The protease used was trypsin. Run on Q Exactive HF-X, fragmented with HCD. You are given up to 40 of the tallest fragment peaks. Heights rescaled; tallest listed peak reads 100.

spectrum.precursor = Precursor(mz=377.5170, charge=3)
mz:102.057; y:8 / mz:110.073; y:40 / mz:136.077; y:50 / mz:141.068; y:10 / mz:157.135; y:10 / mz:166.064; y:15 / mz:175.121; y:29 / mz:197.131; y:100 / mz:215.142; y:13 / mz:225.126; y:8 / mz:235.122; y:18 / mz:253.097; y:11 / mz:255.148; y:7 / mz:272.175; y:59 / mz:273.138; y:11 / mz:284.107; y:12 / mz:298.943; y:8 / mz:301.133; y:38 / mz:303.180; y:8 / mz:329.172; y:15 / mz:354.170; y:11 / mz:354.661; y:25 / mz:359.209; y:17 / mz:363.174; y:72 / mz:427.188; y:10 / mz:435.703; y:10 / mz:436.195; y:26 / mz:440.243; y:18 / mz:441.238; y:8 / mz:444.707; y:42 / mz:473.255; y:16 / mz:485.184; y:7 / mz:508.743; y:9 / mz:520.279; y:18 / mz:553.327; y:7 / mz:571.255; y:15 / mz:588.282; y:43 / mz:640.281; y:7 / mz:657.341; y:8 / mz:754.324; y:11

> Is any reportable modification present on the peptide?
No, none.

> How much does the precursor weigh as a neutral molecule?
1129.529 Da, from (m/z − 1.00728) × 3.

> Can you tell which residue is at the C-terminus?
Arginine, symbol R.

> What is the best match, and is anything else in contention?
ELYHDNSPR, 99%

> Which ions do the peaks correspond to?
ion	m/z
a(1)	102.057
imm H	110.073
imm Y	136.077
y(1)	175.121
a(2)	215.142
b(2)-18	225.126
int(HD)	253.097
y(2)-17	255.148
y(2)	272.175
int(YH-28)	273.138
int(YH)	301.133
y(6)-18^2	354.170
y(6)-17^2	354.661
y(3)	359.209
y(6)^2	363.174
y(7)-18^2	435.703
y(7)-17^2	436.195
y(7)^2	444.707
y(4)	473.255
y(5)-17	571.255
y(5)	588.282
b(5)-18	640.281
b(6)-18	754.324

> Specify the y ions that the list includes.
y1, y2, y3, y4, y5, y6 and y7.

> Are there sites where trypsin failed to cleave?
It has none.

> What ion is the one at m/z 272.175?
mz=272.175; ion=y(2); description=the last 2 residues (PR), charge 1+